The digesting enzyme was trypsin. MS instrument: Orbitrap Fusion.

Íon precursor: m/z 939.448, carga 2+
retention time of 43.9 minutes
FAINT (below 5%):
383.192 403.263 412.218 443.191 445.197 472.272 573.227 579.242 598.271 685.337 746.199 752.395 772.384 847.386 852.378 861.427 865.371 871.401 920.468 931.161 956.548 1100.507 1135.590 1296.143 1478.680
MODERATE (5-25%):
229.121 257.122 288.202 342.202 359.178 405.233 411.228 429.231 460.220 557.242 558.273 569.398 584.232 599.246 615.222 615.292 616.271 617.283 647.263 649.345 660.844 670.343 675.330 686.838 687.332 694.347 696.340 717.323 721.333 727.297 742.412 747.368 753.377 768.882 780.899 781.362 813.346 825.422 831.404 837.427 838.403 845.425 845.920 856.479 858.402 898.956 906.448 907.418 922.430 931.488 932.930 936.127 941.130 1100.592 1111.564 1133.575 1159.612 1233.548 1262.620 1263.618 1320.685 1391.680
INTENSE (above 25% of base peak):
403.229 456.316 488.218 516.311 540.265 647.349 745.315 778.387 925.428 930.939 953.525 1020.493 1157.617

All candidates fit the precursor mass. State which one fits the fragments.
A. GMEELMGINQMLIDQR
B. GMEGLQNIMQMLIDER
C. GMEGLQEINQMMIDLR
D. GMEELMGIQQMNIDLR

Answer: C (GMEGLQEINQMMIDLR). b and y ions matched: 2 for A, 7 for B, 17 for C and 5 for D.

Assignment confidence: high
Matched peaks: y2 at 288.202; y3 at 403.229; y4 at 516.311; y5 at 647.349; y6 at 778.387; y7 at 906.448; y8 at 1020.493; y9 at 1133.575; y10 at 1262.620; y12++ at 752.395; y13++ at 780.899; y14++ at 845.425; b5 at 488.218; b6 at 616.271; b7 at 745.315; b8 at 858.402; b10 at 1100.507; y11-H2O++ at 686.838; y11-NH3++ at 687.332; y13-NH3++ at 772.384; b6-H2O at 598.271; b6-NH3 at 599.246; b7-H2O at 727.297; a5 at 460.220; a7 at 717.323; p-NH3++ at 930.939; int IDL at 342.202; y14++ 13C at 845.920; y10 13C at 1263.618